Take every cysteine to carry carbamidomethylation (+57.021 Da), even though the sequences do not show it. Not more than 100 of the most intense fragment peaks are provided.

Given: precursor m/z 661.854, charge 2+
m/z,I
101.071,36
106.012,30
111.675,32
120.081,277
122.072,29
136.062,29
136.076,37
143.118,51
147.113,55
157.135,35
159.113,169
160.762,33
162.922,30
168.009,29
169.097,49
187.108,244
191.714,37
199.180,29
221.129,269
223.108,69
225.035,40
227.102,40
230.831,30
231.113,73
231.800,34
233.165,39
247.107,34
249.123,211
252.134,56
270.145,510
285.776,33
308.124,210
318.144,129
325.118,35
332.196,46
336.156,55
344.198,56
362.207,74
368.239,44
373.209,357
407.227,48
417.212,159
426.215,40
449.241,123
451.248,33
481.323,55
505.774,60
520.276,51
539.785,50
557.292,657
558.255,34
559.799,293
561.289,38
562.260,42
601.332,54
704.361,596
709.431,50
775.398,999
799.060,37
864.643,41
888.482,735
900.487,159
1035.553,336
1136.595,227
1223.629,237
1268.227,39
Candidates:
1. VSTFLAFPSPEK (prob. 0.99)
Modified residues: none
Intensity explained: 79%
Bonds covered: 9 of 11
Protein match: Ran GTPase-activating protein 1 (RANGAP1, P46060)
Species: Homo sapiens
Matched peaks: y(7)+ = 775.398, y(8)+ = 888.482, y(5)+ = 557.292, y(6)+ = 704.361, b(3)-H2O+ = 270.145, y(3)+ = 373.209, y(9)+ = 1035.553, y(10)-H2O++ = 559.799, imm(F) = 120.081, TF-CO internal = 221.129, b(2)+ = 187.108, y(11)+ = 1223.629, y(10)+ = 1136.595, TF internal = 249.123, a(2)+ = 159.113, b(4)-H2O+ = 417.212, STF-H2O internal = 318.144, STFL internal = 449.241, TFL internal = 362.207, TF-H2O internal = 231.113, TFL-H2O internal = 344.198, STF internal = 336.156, y(1)+ = 147.113, b(6)-H2O+ = 601.332, b(2)-H2O+ = 169.097, FLA internal = 332.196, PE internal = 227.102

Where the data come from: The material is from Homo sapiens. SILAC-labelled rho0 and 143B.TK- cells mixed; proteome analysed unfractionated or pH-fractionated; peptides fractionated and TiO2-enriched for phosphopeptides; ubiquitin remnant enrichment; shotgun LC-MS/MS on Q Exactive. Recorded for this sample: material: cells; strain: 143B.TK- and its rho0 derivative (mixed); method: SILAC labelling, Q Exactive; silac mix: rho0 cells versus parental 143B.TK- cells. Dissociation method: HCD.